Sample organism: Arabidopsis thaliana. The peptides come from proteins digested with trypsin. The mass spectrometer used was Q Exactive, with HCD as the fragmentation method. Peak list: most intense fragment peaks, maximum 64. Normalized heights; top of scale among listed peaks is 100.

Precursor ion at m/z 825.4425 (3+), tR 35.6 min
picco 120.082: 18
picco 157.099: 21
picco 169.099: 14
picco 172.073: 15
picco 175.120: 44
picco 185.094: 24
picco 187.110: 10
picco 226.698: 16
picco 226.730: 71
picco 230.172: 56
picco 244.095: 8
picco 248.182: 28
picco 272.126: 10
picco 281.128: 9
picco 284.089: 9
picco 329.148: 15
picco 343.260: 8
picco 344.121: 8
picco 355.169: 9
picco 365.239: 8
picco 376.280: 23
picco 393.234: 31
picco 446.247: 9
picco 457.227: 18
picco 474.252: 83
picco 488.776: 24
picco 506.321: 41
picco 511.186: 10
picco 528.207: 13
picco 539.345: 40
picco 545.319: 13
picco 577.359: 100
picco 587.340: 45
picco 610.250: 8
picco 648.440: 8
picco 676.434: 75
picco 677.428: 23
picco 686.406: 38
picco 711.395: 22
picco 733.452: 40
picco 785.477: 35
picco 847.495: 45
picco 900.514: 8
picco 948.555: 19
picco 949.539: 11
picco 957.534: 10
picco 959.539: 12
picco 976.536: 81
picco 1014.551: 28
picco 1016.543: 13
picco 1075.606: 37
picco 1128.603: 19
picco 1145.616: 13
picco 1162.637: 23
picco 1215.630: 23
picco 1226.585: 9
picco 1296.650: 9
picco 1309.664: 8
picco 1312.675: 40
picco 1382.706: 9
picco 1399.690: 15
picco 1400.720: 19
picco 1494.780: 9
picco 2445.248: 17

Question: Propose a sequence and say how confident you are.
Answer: [TMT6plex]-YIAVGNEVSPSNGGDVVLPAMR
Certainty: confident

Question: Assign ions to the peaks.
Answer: 175.120: y1, 474.252: y4, 587.340: y5, 686.406: y6, 785.477: y7, 900.514: y8, 957.534: y9, 1014.551: y10, 1128.603: y11, 1215.630: y12, 1312.675: y13, 1399.690: y14, 393.234: b1, 506.321: b2, 577.359: b3, 676.434: b4, 733.452: b5, 847.495: b6, 976.536: b7, 1075.606: b8, 1162.637: b9, 457.227: y4-17, 1145.616: b9-17, 365.239: a1, 648.440: a4, 948.555: a7, 157.099: int VG, 169.099: int PA, 172.073: int GN, 185.094: int SP, 187.110: int VS, 244.095: int NE, 272.126: int SPS, 329.148: int GGDV, 344.121: int NGGD, 528.207: int PSNGGD, 230.172: intact tag, 677.428: b4 M+1